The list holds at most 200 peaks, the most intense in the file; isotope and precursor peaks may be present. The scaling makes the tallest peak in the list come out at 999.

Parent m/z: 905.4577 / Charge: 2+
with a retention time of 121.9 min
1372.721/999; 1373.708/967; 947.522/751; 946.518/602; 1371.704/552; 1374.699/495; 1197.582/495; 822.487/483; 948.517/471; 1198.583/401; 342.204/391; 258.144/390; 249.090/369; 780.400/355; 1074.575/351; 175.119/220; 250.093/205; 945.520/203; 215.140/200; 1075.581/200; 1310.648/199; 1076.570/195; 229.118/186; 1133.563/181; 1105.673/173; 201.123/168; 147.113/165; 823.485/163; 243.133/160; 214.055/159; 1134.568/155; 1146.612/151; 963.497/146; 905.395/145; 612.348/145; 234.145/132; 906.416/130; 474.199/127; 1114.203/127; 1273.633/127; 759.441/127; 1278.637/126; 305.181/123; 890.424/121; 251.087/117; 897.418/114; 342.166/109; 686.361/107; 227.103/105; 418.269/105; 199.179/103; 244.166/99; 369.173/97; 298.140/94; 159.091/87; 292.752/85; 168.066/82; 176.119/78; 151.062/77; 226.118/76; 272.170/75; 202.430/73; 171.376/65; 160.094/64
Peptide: LESGLLSM(+15.99)SDLETLASK (very high)
Modifications: oxidation on M8; Molecular formula: C76H132N18O30S; Cleavages seen: 7 of 16; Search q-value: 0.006; Source protein: DNA 3'-5' helicase (B9G79_03685, A0A1Z3N5H0); Location: 310-326; Taxon: Bdellovibrio bacteriovorus; Order not fixed by the main ion series: L1-E2, S3-L5, L6-M8, S9-T13
Peaks accounted for:
y(1): 147.113
a(2): 215.140
y(2): 234.145
b(2): 243.133
y(3): 305.181
b(4)-H2O: 369.173
y(4): 418.269
y(9): 963.497
y(11)-CH4SO: 1133.563
y(11)-CH4SO isotope: 1134.568
y(12): 1310.648

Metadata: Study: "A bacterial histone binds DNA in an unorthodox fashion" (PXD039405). Conditions of this sample: organism: Bdellovibrio bacteriovorus; material: cells; extract: whole cell extract; method: Q Exactive, HCD, 120 min gradient. Proteolysis was carried out with trypsin. The spectra were recorded with HCD fragmentation.